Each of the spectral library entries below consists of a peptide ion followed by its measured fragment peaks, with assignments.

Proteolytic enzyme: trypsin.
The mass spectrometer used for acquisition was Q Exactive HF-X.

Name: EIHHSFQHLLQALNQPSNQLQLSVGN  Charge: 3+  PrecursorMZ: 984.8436
101.071 (312) = Imm-Q
110.071 (383) = Imm-H
120.081 (249) = Imm-F
129.102 (572)
130.086 (139)
133.061 (483) = y1
136.076 (399)
138.055 (92)
143.118 (87)
147.113 (248)
157.133 (82)
159.113 (247) = int. SV-CO
171.113 (96)
173.056 (430) = y2-NH3
173.128 (169) = int. LS-CO
175.119 (110)
183.149 (226)
187.107 (197) = int. SV
190.082 (863) = y2
197.128 (105)
199.107 (110)
201.123 (191) = int. LS
204.087 (98)
211.144 (150)
225.123 (115) = b2-H2O
226.118 (86) = int. QP
226.154 (83)
227.102 (181)
242.150 (320) = int. LQ
243.109 (158) = int. NQ
244.129 (178) = int. SVG
244.165 (275)
270.181 (100)
282.181 (116)
289.150 (274) = y3
294.144 (113)
299.135 (149) = int. PSN
311.171 (257)
316.161 (98)
321.176 (84)
326.170 (136)
341.145 (240)
362.182 (93) = b3-H2O
376.182 (218) = y4
380.192 (260) = b3
389.181 (83)
410.166 (102)
427.193 (423) = int. NQPS
489.265 (158) = y5
508.738 (254) = b8++
512.283 (88)
517.251 (113) = b4
540.276 (197) = int. PSNQL
551.283 (103)
565.279 (289) = b9++
621.823 (282) = b10++
651.306 (162)
668.334 (338) = int. PSNQLQ
676.847 (143) = b11-H2O++
685.851 (480) = b11++
712.365 (173) = b12-H2O++
715.445 (96)
721.370 (741) = b12++
735.701 (96)
736.034 (191)
741.707 (322)
764.404 (95)
773.729 (89)
777.910 (271) = b13++
781.420 (124)
822.437 (113)
825.933 (91) = b14-H2O++
834.934 (410) = b14++
843.447 (194)
879.408 (149) = b7
889.957 (232) = b15-H2O++
890.455 (311) = b15-NH3++
893.478 (111)
898.962 (1000) = b15++
982.498 (124) = b17-NH3++
991.005 (90) = b17++
1016.468 (176) = b8
1039.519 (124) = b18-NH3++
1048.028 (174) = b18++
1094.545 (110)
1103.052 (86) = b19-H2O++
1103.547 (274) = b19-NH3++
1112.058 (417) = b19++
1129.554 (221) = b9
1156.602 (83) = y11
1159.592 (95) = b20-H2O++
1168.600 (266) = b20++
1224.121 (142) = b21-NH3++
1232.628 (171) = b21++
1242.641 (194) = b10
1323.686 (84) = b23-H2O++
1370.694 (167) = b11
1441.736 (132) = b12
1554.817 (147) = b13
1796.918 (176) = b15
Match confidence: 99%